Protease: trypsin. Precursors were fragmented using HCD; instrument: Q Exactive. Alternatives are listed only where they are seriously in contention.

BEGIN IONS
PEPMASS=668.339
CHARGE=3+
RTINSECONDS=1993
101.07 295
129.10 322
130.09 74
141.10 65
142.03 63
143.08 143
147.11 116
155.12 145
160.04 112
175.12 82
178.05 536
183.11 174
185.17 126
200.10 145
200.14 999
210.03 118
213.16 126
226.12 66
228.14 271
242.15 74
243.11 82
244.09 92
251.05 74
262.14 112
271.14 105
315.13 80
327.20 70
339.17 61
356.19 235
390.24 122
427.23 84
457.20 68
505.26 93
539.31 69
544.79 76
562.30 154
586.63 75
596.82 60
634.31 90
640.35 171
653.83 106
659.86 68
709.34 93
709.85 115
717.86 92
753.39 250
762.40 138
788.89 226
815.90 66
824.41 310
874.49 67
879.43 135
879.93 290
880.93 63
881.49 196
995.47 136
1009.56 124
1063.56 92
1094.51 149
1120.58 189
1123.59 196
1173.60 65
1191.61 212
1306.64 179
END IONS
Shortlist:
1. NLQAAAQDAGSTIKEDKDK, 99%
Theoretical neutral mass: 2001.9967 Da; Neutral mass: 2001.995 Da
Matched peaks:
  101.07 Q immonium
  129.10 y1-H2O+
  130.09 y1-NH3+
  143.08 internal AA
  147.11 y1+
  200.10 internal QA
  200.14 a2+
  228.14 b2+
  242.15 internal LQ
  244.09 internal QD
  262.14 y2+
  271.14 internal QAA
  315.13 internal AQD
  339.17 b3-NH3+
  356.19 b3+
  390.24 y3+
  427.23 b4+
  505.26 y4+
  634.31 y5+
  653.83 y12++
  709.34 y13-NH3++
  709.85 y13-NH3++ 13C
  717.86 y13++
  753.39 y14++
  762.40 y6+
  788.89 y15++
  815.90 y16-NH3++
  824.41 y16++
  879.43 y17-H2O++
  879.93 y17-NH3++
  1063.56 y9+
  1120.58 y10+
  1173.60 y11-H2O+
  1191.61 y11+
  1306.64 y12+